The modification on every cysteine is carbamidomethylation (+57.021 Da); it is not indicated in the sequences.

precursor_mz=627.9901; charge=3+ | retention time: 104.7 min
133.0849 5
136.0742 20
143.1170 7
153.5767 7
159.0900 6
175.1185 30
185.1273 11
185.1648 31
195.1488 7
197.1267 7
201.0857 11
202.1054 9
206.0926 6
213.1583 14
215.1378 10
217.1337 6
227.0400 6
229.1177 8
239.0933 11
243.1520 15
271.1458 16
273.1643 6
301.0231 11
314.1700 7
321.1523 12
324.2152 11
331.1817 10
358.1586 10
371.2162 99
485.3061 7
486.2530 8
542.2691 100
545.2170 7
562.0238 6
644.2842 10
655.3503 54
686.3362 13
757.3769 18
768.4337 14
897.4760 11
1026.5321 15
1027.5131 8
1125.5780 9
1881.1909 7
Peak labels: Imm-Y = 136.0742, y1 = 175.1185, a2 = 185.1648, b2-H2O = 195.1488, internal AE = 201.0857, b2 = 213.1583, internal VE = 229.1177, y2-NH3 = 321.1523, internal VEE = 358.1586, b5 = 486.2530, y4 = 542.2691, y5 = 655.3503, b7 = 686.3362, b8 = 757.3769, y6 = 768.4337, y7 = 897.4760, y8 = 1026.5321, y9 = 1125.5780
Proposed peptide: IVDSAEAAVEEILGFYR, 99%
Modified residues: none
Error: -1.9 ppm
Cleavages seen: 10 of 16
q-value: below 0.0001
Organism: Nitrospira moscoviensis
Neutral mass: 1880.948 Da
Order not shown by the fragments: I1-V2, D3-A5, E6-A7, G14-Y16

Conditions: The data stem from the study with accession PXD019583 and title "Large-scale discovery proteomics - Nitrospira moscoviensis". The sample was sourced from Nitrospira moscoviensis. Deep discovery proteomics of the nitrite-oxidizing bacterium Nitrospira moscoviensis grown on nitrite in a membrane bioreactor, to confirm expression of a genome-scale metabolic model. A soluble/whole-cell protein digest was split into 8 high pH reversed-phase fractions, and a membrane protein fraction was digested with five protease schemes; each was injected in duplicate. Experimental condition: run type: fraction series; strain: M-1; genome: NZ_CP011801.1; material: cells; medium: NOB mineral salts medium with nitrite; setting: membrane bioreactor, steady state; extract: soluble protein fraction, high pH reversed-phase fractionated; fraction: high pH fraction 6. The proteins underwent trypsin digestion. The instrument was Q Exactive.